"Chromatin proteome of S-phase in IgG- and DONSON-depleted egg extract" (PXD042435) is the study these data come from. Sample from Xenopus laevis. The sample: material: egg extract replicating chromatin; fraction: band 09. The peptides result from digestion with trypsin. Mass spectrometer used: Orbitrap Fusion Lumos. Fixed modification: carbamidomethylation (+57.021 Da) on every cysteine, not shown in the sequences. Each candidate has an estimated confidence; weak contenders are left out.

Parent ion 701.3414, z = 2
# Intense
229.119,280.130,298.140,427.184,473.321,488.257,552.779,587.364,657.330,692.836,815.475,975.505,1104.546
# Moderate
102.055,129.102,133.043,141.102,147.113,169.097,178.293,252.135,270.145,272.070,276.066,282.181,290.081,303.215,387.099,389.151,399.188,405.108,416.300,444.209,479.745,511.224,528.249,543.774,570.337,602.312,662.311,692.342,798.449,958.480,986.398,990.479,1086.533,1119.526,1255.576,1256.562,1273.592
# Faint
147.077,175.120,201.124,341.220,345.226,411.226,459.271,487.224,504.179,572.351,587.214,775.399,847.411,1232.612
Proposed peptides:
  [Gln->pyro-Glu]-QSVECDINGLRK | firm
Modified residues: cyclisation to pyroglutamate on the N-terminus
Molecular formula: C57H96N18O21S
Mass error: -2.5 ppm
Intensity explained: 79%
Bonds covered: 9 of 11
Neutral mass: 1400.668 Da
Peaks accounted for:
  102.06 immonium E
  129.10 y_1-H2O+
  133.04 immonium C(cam)
  147.11 y_1+
  201.12 internal VE-CO
  229.12 internal VE
  270.15 a_3+
  272.07 internal EC-H2O
  276.07 internal CD
  280.13 b_3-H2O+
  290.08 internal EC
  298.14 b_3+
  303.22 y_2+
  387.10 internal ECD-H2O
  389.15 internal VEC
  399.19 a_4+
  405.11 internal ECD
  416.30 y_3+
  427.18 b_4+
  473.32 y_4+
  479.75 y_8-NH3++
  488.26 y_8++
  504.18 internal VECD
  543.77 y_9-H2O++
  552.78 y_9++
  570.34 y_5-NH3+
  587.21 b_5+
  587.36 y_5+
  602.31 y_10++
  692.34 p-H2O++
  692.84 p-NH3++
  798.45 y_7-NH3+
  815.48 y_7+
  958.48 y_8-NH3+
  975.51 y_8+
  986.40 b_9+
  1086.53 y_9-H2O+
  1104.55 y_9+
  1255.58 b_11+